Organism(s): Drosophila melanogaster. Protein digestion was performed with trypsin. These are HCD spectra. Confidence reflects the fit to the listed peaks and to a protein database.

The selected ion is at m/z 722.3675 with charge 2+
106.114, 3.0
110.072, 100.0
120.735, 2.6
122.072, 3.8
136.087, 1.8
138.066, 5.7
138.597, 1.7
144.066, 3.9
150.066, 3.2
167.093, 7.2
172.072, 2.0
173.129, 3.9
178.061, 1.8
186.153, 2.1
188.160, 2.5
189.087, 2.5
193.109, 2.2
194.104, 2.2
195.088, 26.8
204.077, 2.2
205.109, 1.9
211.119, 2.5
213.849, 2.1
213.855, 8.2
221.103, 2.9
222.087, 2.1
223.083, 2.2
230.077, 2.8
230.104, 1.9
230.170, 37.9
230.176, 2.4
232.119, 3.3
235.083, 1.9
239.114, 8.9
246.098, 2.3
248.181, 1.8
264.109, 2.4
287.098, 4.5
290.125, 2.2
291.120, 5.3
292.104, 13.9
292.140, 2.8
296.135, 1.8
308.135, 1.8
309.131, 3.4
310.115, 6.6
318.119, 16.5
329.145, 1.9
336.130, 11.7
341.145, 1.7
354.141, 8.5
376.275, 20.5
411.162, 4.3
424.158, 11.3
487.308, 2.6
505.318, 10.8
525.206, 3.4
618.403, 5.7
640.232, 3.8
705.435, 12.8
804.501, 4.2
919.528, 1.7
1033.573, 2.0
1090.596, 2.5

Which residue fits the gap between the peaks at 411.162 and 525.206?
The distance between the peaks is 114.044, which fits the residue mass of asparagine (N), 114.043.

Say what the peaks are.
376.275: y1
505.318: y2
618.403: y3
705.435: y4
804.501: y5
919.528: y6
1033.573: y7
1090.596: y8
354.141: b3
411.162: b4
525.206: b5
640.232: b6
487.308: y2-H2O
336.130: b3-H2O
189.087: a2
167.093: int. HG-CO
172.072: int. GN
195.088: int. HG
211.119: int. TH-CO
221.103: int. TH-H2O
230.077: int. ND
239.114: int. TH
287.098: int. GND
296.135: int. THG
309.131: int. HGN
329.145: int. NDV
424.158: int. HGND
110.072: Imm-H
230.170: intact tag

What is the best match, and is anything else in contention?
DTHGNDVSLEK[+229.1629] (very high)

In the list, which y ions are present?
y1, y2, y3, y4, y5, y6, y7 and y8.

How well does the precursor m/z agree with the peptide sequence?
Theory gives m/z 722.3675; the error is then 0.0 ppm.

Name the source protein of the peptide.
Glutathione peroxidase (CG12013, Q86NS7), residues 89 to 99; number of other genes with the same peptide: 1.

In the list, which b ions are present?
b3, b4, b5 and b6.